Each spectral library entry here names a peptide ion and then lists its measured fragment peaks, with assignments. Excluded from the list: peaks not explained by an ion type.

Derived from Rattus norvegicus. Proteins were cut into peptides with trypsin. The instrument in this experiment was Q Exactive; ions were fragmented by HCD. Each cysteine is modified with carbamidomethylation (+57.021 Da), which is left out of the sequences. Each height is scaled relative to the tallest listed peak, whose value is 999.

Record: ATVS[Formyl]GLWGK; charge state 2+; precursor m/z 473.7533
145.0971 373 (a2)
147.1128 565 (y1)
155.0815 144 (b2-H2O)
159.0914 276 (imm W)
173.0924 280 (b2)
204.1347 249 (y2)
254.1494 114 (b3-H2O)
286.1377 98 (int. S[Formyl]GL)
390.2104 363 (y3)
560.3202 164 (y5)
675.3457 999 (y6)
774.4146 408 (y7)
Probability: 0.90

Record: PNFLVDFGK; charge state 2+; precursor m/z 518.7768
147.1123 321 (y1)
184.1078 199 (a2)
186.1235 102 (y2-H2O)
204.1345 466 (y2)
212.1031 999 (b2)
233.1647 66 (int. FL-CO)
261.1601 99 (int. FL)
351.2023 603 (y3)
359.1703 348 (b3)
375.2027 156 (int. NFL)
455.2255 58 (b4-NH3)
466.2287 343 (y4)
472.2539 83 (b4)
565.2974 341 (y5)
678.3889 253 (y6)
825.4523 382 (y7)
939.4915 361 (y8)
Probability: 0.99

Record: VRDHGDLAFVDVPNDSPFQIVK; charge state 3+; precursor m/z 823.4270
147.1124 341 (y1)
169.1335 76 (int. VP-CO)
197.1289 86 (int. VP)
244.1655 964 (y4++)
340.6606 76 (b6++)
362.1707 137 (int. FVD)
397.2005 135 (b7++)
432.7196 265 (b8++)
506.2505 158 (b9++)
572.8054 109 (y10++)
613.3024 386 (b11++)
680.3081 92 (b6)
731.4443 146 (y6)
793.3842 117 (b7)
818.4769 141 (y7)
864.4291 416 (b8)
1047.5450 109 (y9)
1110.5531 84 (b10)
1127.5718 69 (y10-NH3)
1144.5981 999 (y10)
1225.5922 411 (b11)
1324.6522 195 (b12)
1358.6945 105 (y12)
Probability: 0.99